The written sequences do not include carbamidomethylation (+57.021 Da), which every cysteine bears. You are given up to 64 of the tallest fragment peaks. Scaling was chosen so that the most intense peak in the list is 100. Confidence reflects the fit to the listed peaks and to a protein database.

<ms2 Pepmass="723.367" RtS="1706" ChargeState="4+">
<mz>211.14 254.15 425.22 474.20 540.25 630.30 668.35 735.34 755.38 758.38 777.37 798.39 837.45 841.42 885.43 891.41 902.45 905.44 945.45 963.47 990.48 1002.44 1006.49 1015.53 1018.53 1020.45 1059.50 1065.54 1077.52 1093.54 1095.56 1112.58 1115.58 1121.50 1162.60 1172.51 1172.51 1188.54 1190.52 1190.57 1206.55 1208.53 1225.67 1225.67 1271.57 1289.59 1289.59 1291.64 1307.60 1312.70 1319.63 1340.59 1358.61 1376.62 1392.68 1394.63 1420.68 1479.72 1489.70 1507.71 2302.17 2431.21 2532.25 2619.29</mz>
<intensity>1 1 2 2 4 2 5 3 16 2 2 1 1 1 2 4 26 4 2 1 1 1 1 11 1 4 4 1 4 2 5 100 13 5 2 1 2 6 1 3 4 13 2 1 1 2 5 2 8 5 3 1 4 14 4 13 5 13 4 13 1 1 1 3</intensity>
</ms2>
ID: ASISTENFRPNFDVSIPLFSKDH(ox)PR
Match probability: 40%
Other contenders: ASISTENFRPNFDVSIPLFSKDHP(ox)R (30%)
Localization is not certain.
Fragment matches, taking the likeliest candidate:
mz,ion
425.22,y3
540.25,y4
668.35,y5
755.38,y6
902.45,y7
1015.53,y8
1112.58,y9
1225.67,y10
1312.70,y11
2302.17,y19
2431.21,y20
2532.25,y21
1006.49,b9
2619.29,b23
885.43,y7-NH3
1095.56,y9-NH3
254.15,b3-H2O
211.14,internal IP
474.20,internal PNFD

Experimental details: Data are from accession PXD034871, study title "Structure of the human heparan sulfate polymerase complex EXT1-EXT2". Sample origin: Homo sapiens. Quality control of a purified recombinant human EXT1-EXT2 heparan sulfate polymerase complex, secreted from FreeStyle 293-F cells, before cryo-EM structure determination. A single proteomic run of the purified protein was made to confirm its composition. Sample details: strain: FreeStyle 293-F; material: purified recombinant protein complex (EXT1-EXT2); genotype: co-expression of N-terminally truncated EXT1 and EXT2 (His-tagged, secreted); extract: in-gel trypsin digest. Protein cleavage by trypsin. Spectra from Q Exactive.